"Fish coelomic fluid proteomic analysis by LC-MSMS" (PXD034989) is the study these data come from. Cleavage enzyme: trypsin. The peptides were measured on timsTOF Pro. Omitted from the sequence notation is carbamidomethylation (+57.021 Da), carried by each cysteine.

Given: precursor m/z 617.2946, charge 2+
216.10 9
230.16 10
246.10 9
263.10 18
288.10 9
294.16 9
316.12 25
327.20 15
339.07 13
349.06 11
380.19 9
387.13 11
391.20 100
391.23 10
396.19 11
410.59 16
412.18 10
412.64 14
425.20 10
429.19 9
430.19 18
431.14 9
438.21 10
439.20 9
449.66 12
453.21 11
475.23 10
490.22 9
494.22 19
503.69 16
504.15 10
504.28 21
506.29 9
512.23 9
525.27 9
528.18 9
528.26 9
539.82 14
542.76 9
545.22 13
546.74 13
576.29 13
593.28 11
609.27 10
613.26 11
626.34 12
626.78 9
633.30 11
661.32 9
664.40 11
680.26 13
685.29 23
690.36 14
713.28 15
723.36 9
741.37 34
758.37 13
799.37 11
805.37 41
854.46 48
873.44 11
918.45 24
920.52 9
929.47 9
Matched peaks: {"b2": 316.12, "y3-CH4SO": 327.20, "y3": 391.20, "y4": 504.28, "y7-CH4SO": 741.37, "y7": 805.37, "y8-CH4SO": 854.46, "y8": 918.45}
Match: WEIDGEIPM[+15.9949]K
Confidence: very high
Modified residues: oxidation on M9
Calculated monoisotopic mass: 1232.5747 Da
Precursor mass error: -0.1 ppm
Bonds covered: 4 of 9
Observed mass: 1232.575 Da
Residues whose order the peaks leave open: W1-E2, D4-E6, P8-K10